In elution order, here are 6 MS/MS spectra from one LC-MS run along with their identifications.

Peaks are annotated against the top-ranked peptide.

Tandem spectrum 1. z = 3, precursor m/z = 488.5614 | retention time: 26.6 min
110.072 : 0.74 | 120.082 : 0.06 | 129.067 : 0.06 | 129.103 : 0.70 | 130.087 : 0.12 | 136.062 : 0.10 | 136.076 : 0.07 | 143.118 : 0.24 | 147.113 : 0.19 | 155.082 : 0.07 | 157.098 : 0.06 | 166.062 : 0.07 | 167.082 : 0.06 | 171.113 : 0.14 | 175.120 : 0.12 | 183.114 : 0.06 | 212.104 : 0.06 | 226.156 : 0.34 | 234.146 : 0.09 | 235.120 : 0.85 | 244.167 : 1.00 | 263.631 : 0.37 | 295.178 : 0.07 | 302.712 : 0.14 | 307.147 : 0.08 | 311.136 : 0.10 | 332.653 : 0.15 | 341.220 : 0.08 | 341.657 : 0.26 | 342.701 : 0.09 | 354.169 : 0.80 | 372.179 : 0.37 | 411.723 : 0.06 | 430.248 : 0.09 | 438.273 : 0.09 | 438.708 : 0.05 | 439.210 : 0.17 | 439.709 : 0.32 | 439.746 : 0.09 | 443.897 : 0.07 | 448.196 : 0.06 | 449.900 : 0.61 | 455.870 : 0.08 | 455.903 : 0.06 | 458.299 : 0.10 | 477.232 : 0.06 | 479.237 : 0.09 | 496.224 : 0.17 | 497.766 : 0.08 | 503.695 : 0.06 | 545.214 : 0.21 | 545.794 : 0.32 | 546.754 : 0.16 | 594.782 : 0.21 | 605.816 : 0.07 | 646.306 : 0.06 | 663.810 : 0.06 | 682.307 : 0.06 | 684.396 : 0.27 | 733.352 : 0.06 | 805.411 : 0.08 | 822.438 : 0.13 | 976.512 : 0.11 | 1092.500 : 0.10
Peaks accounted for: immonium H (110.072) | y(1)-H2O (129.103) | y(1)-NH3 (130.087) | y(1) (147.113) | int PG (155.082) | y(2)-H2O (226.156) | b(2) (235.120) | y(2) (244.167) | b(5)^2 (263.631) | b(6)^2 (307.147) | b(7)-H3PO4^2 (341.657) | y(6)^2 (342.701) | b(3)-H2O (354.169) | b(3) (372.179) | parent-H3PO4^3 (455.903) | y(4) (458.299) | y(10)-H3PO4^2 (497.766) | b(9)^2 (503.695) | b(10)-H2O^2 (545.214) | y(10)^2 (546.754) | y(12)^2 (663.810) | b(7)-H3PO4 (682.307) | y(6) (684.396) | y(10) (1092.500)
Interpretation: HPHPGSS[Phospho]PETLPK
Confidence in the match: probable
Competing matches: HPHPGS[Phospho]SPETLPK (outside chance)
Theoretical neutral mass: 1462.6606 Da; Bond coverage: 9 of 12; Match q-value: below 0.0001; From protein: Coiled-coil domain-containing protein 85A (CCDC85A, Q96PX6); Location: 295-307

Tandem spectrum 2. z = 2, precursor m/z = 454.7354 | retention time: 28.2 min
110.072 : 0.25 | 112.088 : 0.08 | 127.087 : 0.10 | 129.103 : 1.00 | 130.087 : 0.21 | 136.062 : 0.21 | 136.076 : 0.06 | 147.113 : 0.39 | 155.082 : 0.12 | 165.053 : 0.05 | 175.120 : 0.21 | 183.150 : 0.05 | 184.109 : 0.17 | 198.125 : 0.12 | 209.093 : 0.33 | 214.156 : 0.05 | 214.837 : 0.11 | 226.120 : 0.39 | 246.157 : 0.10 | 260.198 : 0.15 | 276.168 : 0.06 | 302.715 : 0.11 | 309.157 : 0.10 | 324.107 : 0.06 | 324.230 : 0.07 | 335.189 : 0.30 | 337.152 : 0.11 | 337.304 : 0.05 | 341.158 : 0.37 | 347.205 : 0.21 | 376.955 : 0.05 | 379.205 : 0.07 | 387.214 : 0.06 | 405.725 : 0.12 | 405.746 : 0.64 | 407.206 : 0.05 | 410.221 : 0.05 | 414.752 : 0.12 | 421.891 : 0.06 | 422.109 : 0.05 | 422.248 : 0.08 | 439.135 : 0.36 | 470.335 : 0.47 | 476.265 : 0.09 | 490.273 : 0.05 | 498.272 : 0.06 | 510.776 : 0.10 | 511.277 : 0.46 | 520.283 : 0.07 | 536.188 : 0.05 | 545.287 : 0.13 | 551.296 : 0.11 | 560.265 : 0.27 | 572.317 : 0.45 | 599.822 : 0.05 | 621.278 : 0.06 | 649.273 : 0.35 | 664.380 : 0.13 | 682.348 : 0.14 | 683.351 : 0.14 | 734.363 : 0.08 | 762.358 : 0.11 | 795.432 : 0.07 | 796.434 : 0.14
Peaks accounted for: immonium R-NH3 (112.088) | y(1)-H2O (129.103) | y(1)-NH3 (130.087) | y(1) (147.113) | y(2) (260.198) | b(2) (324.107) | int PLL (324.230) | b(3)-H3PO4 (341.158) | parent-H3PO4^2 (405.746) | b(3)-NH3 (422.109) | b(3) (439.135) | y(4) (470.335) | b(4) (536.188) | b(5)-H3PO4 (551.296) | a(5) (621.278) | b(5) (649.273) | b(6)-H3PO4 (664.380) | a(6) (734.363) | b(6) (762.358)
Interpretation: RS[Phospho]DPLLK
Confidence in the match: secure
Competing matches: -
Theoretical neutral mass: 907.4528 Da; Bond coverage: 5 of 6; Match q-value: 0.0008; From protein: Protocadherin gamma-C3 (PCDHGC3, Q9UN70); Location: 768-774

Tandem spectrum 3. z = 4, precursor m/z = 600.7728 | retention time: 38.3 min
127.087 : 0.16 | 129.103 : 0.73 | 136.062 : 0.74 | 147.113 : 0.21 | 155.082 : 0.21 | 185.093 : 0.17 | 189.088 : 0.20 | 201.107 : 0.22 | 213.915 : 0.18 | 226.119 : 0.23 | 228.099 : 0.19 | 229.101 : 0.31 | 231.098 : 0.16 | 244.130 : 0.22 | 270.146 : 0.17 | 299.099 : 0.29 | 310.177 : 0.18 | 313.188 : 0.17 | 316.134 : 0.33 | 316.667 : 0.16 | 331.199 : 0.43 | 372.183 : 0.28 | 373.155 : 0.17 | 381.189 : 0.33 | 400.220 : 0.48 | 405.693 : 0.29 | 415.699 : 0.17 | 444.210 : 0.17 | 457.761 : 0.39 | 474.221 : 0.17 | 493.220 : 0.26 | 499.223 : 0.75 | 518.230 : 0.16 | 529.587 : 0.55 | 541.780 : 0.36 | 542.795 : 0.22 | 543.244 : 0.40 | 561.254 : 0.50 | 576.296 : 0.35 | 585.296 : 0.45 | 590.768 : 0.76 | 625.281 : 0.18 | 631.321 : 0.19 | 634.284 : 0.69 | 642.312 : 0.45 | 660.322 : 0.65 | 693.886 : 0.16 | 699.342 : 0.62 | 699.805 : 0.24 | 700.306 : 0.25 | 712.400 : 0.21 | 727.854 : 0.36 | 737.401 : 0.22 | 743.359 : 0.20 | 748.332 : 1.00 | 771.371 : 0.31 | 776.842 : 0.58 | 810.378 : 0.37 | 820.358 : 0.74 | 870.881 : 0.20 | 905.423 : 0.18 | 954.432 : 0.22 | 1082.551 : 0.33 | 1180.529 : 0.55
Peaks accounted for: int GP-CO (127.087) | y(1)-H2O (129.103) | y(1) (147.113) | int GP (155.082) | int SP (185.093) | int TS (189.088) | b(2)-H2O (226.119) | b(4)-NH3^2 (229.101) | int TE (231.098) | b(2) (244.130) | y(3)-H2O (313.188) | int PMS (316.134) | y(3) (331.199) | b(7)-H2O^2 (372.183) | int SGPM (373.155) | b(7)^2 (381.189) | y(4)-H3PO4 (400.220) | y(7)^2 (405.693) | b(8)-H2O^2 (415.699) | b(9)-H2O^2 (444.210) | b(4) (474.221) | y(14)^3 (499.223) | y(15)^3 (518.230) | y(11)-H3PO4^2 (541.780) | b(5)-H2O (543.244) | b(5) (561.254) | y(12)-H3PO4^2 (585.296) | y(11)^2 (590.768) | y(12)-H2O^2 (625.281) | y(12)^2 (634.284) | b(6)-H2O (642.312) | b(6) (660.322) | y(14)-H3PO4^2 (699.342) | y(13)^2 (699.805) | y(13)^2 iso1 (700.306) | y(7)-H3PO4 (712.400) | y(15)-H3PO4^2 (727.854) | b(7)-H2O (743.359) | y(14)^2 (748.332) | y(16)-H3PO4^2 (771.371) | y(15)^2 (776.842) | y(7) (810.378) | y(16)^2 (820.358) | y(17)^2 (870.881) | b(9) (905.423) | y(9) (954.432) | y(11)-H3PO4 (1082.551) | y(11) (1180.529)
Interpretation: DKTESVTSGPMSPEGSPSKS[Phospho]PSK
Confidence in the match: probable
Competing matches: DKTESVTSGPMSPEGSPSKSPS[Phospho]K (outside chance)
Theoretical neutral mass: 2399.0564 Da; Bond coverage: 14 of 22; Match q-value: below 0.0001; From protein: Beta-adducin (ADD2, P35612); Location: 682-704

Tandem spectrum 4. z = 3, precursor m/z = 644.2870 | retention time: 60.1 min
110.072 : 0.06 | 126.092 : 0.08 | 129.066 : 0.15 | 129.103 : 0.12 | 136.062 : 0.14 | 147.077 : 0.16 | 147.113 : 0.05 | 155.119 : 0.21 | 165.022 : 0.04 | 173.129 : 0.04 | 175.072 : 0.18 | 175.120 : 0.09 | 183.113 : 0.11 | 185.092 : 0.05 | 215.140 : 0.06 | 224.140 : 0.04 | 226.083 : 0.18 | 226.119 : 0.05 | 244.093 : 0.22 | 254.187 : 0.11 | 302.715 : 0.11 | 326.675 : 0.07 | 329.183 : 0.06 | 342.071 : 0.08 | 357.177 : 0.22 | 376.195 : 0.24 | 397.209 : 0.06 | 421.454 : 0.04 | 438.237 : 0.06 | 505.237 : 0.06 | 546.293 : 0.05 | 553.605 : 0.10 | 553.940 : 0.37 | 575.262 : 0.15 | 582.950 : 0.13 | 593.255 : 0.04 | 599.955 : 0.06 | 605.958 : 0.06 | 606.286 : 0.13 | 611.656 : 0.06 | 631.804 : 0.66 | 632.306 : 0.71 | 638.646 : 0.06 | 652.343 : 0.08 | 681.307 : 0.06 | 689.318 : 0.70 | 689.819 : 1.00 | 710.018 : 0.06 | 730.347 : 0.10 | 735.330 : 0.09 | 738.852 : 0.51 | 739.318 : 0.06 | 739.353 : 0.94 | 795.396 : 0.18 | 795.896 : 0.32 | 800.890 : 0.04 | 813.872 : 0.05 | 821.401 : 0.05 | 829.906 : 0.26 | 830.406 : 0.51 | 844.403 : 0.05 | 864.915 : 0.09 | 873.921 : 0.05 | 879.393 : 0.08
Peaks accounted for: a(2) (147.077) | b(2) (175.072) | y(1) (175.120) | b(3)-H3PO4 (244.093) | b(3) (342.071) | b(4)-H3PO4 (357.177) | y(4) (376.195) | y(5) (505.237) | y(10)^2 (575.262) | y(6) (606.286) | y(11)^2 (631.804) | y(11)^2 iso1 (632.306) | y(12)^2 (689.318) | y(12)^2 iso1 (689.819) | y(7) (735.330) | y(13)^2 (738.852) | y(14)^2 (795.396) | y(14)^2 iso1 (795.896) | y(15)-H3PO4^2 (829.906) | y(15)-H3PO4^2 iso1 (830.406)
Interpretation: SSS[Phospho]LVDIREEETEGGSR
Confidence in the match: secure
Competing matches: -
Theoretical neutral mass: 1929.8317 Da; Bond coverage: 11 of 16; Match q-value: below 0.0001; From protein: Alsin (ALS2, Q96Q42); Location: 464-480

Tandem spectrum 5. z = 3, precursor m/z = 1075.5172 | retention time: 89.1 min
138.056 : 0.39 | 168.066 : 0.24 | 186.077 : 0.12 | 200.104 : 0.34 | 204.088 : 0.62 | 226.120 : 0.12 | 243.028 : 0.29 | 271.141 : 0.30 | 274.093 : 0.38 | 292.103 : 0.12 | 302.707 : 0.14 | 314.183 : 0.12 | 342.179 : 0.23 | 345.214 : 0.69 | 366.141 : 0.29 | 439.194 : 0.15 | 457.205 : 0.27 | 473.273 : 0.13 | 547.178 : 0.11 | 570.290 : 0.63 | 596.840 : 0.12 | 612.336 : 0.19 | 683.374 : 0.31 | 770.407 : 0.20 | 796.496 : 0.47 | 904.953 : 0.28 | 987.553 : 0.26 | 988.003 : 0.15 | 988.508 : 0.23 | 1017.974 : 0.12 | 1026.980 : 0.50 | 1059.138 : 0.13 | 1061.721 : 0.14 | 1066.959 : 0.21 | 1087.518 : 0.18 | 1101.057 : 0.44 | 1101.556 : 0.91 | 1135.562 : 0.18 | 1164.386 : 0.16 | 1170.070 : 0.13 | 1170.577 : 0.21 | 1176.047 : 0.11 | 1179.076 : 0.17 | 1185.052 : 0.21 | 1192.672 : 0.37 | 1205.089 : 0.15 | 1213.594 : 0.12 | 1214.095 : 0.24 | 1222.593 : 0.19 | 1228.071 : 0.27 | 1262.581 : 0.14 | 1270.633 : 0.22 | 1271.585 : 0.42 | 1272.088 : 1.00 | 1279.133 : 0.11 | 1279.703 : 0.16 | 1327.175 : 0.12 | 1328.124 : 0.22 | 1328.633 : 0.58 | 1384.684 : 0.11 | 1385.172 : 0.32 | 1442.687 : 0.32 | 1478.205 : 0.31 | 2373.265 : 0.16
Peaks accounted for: b(3) (200.104) | int QP (226.120) | b(4) (271.141) | a(5) (314.183) | b(5) (342.179) | y(3) (345.214) | b(6)-H2O (439.194) | b(6) (457.205) | y(4) (473.273) | b(7) (570.290) | y(12)^2 (596.840) | b(8) (683.374) | b(9) (770.407) | y(7) (796.496) | y(20)^2 (988.003) | y(20)^2 iso1 (988.508) | y(22)^2 (1101.057) | y(22)^2 iso1 (1101.556) | y(23)-H3PO4^2 (1135.562) | y(23)-NH3^2 (1176.047) | y(24)-H3PO4^2 (1179.076) | y(12) (1192.672) | y(25)-H3PO4^2 (1222.593) | y(24)^2 (1228.071) | y(25)-H2O^2 (1262.581) | y(25)^2 (1271.585) | y(25)^2 iso1 (1272.088) | y(26)-H3PO4^2 (1279.133) | y(13) (1279.703) | y(26)^2 (1328.124) | y(26)^2 iso1 (1328.633)
Interpretation: GAAAADLLSSS[Phospho]PESQHGGTQSPGGGQPLLQPTK
Confidence in the match: probable
Competing matches: -
Theoretical neutral mass: 3223.5147 Da; Bond coverage: 14 of 32; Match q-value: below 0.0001; From protein: Tyrosine-protein phosphatase non-receptor type 23 (PTPN23, Q9H3S7); Location: 1113-1145

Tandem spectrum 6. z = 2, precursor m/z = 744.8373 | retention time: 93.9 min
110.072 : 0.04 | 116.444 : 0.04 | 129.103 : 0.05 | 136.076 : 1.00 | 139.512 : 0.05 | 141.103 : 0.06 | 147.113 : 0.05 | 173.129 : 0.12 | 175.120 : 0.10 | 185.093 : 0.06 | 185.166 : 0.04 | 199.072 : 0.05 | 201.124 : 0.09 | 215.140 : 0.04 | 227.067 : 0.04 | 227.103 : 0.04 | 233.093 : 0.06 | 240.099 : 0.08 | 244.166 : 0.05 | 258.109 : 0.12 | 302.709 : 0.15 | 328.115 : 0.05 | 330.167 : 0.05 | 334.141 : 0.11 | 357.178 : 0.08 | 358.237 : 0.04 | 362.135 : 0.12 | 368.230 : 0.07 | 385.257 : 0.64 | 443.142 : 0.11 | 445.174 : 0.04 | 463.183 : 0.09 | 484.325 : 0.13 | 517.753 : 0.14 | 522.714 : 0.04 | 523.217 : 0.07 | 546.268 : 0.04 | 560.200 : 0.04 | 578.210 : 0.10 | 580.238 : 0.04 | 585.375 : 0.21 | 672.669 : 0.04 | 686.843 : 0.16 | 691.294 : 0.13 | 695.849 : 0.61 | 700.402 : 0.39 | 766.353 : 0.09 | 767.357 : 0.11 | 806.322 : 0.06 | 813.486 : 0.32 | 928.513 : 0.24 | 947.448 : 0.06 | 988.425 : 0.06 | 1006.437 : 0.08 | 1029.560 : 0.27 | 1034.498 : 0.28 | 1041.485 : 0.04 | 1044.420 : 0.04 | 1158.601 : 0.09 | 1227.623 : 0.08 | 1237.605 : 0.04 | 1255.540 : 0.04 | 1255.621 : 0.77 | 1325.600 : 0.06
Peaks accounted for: immonium Y (136.076) | int TV-CO (173.129) | y(1) (175.120) | int TV (201.124) | b(2)-H3PO4 (233.093) | int TDL (330.167) | b(3)-H3PO4 (362.135) | y(3)-NH3 (368.230) | y(3) (385.257) | b(4)-H3PO4 (463.183) | y(4) (484.325) | b(5)-H3PO4 (578.210) | y(5) (585.375) | b(6)-H3PO4 (691.294) | parent-H3PO4^2 (695.849) | y(6) (700.402) | b(7)-H3PO4 (806.322) | y(7) (813.486) | y(8) (928.513) | b(9)-H3PO4 (1006.437) | y(9) (1029.560) | y(10) (1158.601) | y(11)-H3PO4 (1227.623) | y(11) (1325.600)
Interpretation: YS[Phospho]ETDLDTVPLR
Confidence in the match: secure
Competing matches: -
Theoretical neutral mass: 1487.6545 Da; Bond coverage: 10 of 11; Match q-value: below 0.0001; From protein: PH and SEC7 domain-containing protein 1 (PSD, A5PKW4); Location: 283-294

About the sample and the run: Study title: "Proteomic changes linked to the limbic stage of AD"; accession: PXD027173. Sampled organism(s): Homo sapiens. Conditions of this sample: material: brain tissue, perirhinal cortex; clinical group: Alzheimer's disease (Braak stage III-IV); extract: Fe(III)-IMAC phosphopeptide enrichment. Cleavage enzyme: trypsin. The instrument in this experiment was Q Exactive HF; ions were fragmented by HCD.